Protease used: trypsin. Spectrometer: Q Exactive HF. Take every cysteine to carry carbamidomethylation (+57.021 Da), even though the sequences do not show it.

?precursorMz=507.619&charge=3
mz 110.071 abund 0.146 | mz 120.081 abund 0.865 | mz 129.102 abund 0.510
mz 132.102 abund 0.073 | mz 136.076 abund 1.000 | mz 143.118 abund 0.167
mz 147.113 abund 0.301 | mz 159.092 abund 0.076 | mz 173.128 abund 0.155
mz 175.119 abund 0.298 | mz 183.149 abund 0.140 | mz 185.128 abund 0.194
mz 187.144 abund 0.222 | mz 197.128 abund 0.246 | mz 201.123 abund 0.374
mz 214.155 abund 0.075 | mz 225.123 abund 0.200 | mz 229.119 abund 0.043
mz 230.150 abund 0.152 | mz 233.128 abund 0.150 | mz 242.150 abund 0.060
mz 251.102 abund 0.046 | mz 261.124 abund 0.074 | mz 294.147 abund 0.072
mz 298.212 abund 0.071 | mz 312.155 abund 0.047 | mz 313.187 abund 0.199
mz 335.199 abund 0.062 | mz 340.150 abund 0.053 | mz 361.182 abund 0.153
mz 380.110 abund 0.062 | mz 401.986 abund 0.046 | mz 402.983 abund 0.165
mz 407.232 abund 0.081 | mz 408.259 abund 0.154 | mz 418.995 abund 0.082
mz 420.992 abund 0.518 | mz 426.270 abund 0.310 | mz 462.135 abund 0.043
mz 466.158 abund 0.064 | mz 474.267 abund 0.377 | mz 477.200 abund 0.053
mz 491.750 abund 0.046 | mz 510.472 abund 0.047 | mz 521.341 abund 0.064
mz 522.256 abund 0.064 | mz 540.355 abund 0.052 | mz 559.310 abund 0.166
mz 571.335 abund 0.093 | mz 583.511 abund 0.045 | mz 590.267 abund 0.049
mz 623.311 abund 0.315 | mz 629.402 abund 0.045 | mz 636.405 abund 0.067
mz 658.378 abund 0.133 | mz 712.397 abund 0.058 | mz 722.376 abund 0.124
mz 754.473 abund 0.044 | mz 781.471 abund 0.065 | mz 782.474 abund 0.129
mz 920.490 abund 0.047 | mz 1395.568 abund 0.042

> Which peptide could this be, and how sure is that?
#1 QIALLPYVTDLM[+15.9949]K	high

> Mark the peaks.
immonium Y at 136.076, y1-H2O at 129.102, y5 at 623.311, b4 at 426.270, y1 at 147.113, b2-NH3 at 225.123, b3 at 313.187, y5-CH4SO at 559.310, b4-H2O at 408.259, y2-CH4SO at 230.150, y6-CH4SO at 658.378, y6 at 722.376, y3 at 407.232, a2 at 214.155, y2 at 294.147, int. IAL at 298.212, b6 at 636.405, y4 at 522.256, b5-H2O at 521.341, b2 at 242.150, int. TDLM[+15.9949] at 477.200, y5++ at 312.155, y8++ at 491.750

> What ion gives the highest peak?
The m/z 136.076 peak is immonium Y, meaning the immonium ion of tyrosine.

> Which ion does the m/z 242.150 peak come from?
Peak m/z 242.150 -> b2: the first 2 residues (QI), charge 1+.

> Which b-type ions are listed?
b2, b3, b4 and b6.

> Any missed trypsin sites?
No missed sites.